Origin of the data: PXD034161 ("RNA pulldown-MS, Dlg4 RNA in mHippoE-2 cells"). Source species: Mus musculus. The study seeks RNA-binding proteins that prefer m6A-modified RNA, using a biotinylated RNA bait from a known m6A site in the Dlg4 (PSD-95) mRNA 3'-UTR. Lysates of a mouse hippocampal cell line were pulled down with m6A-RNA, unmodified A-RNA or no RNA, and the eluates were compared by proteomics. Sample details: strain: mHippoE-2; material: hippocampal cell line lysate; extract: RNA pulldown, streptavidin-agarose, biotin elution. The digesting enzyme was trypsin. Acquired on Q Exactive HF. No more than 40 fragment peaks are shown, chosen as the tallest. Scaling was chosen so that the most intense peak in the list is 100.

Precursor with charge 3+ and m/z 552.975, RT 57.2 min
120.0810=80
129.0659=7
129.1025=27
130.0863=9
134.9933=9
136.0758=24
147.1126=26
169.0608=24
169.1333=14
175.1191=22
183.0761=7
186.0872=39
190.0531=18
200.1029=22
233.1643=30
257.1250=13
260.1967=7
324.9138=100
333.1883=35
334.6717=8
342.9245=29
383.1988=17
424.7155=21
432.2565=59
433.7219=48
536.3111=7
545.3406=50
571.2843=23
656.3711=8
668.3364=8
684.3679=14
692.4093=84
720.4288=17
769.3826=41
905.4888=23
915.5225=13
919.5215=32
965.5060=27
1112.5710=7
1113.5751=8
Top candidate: TPVRGEEPVFIVTGR
Confidence in the match: near certain
PTMs: none
Share of listed intensity explained: 46%
Backbone bonds with an ion: 7 of 14
From protein: RNA-binding protein MEX3D (Mex3d, Q3UE17)
Position in protein: 196-210
Organism: Mus musculus
Precursor neutral mass: 1655.903 Da
Peaks accounted for: 175.1191 = y1, 333.1883 = y3, 432.2565 = y4, 545.3406 = y5, 692.4093 = y6, 769.3826 = b7, 433.7219 = b8++, 965.5060 = b9, 1112.5710 = b10, 424.7155 = b8-H2O++, 668.3364 = PVRGEE internal, 120.0810 = imm F, 1113.5751 = b10 isotope